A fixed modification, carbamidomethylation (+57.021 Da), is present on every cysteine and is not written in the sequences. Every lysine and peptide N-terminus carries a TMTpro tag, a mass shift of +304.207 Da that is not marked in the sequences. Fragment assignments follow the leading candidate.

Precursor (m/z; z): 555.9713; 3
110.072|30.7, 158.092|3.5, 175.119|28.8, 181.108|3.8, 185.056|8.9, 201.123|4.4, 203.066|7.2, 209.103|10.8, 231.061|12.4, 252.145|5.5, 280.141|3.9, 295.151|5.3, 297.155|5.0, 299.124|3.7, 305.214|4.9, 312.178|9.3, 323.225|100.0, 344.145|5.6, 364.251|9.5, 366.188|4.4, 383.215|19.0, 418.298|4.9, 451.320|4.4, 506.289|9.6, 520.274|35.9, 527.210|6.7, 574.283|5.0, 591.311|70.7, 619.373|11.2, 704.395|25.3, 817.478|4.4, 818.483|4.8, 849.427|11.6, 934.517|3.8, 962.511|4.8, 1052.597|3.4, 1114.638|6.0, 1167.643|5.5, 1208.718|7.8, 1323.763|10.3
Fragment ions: 175.119 y1, 312.178 y2, 383.215 y3, 520.274 y4, 591.311 y5, 704.395 y6, 817.478 y7, 849.427 b5, 962.511 b6, 158.092 y1-17, 295.151 y2-17, 366.188 y3-17, 574.283 y5-17, 934.517 a6, 181.108 internal AH-28, 201.123 internal SL, 209.103 internal AH, 280.141 internal AHA, 110.072 imm H, 305.214 whole tag
Potential peptides:
1. DDLNSLIAHAHR 0.99
Modified residues: only the fixed ones | Calculated mass: 1664.8919 Da | Precursor mass error: +0.1 ppm | Backbone bonds with an ion: 7 of 11 | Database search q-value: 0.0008 | From protein: MICOS complex subunit MIC60 (IMMT, A0A9F2RAL8) | Residues: 403-414 | Precursor neutral mass: 1664.892 Da | Cleavage: one end was not made by the enzyme | Stretches of unproven order: D1-S5

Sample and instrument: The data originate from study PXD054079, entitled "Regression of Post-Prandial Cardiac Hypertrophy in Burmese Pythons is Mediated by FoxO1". Sample organism: Python bivittatus. Protease for the digest: trypsin. The measurements were made on Q Exactive HF-X. Multiply charged fragments may be listed at their singly charged m/z, since the data were charge-deconvoluted.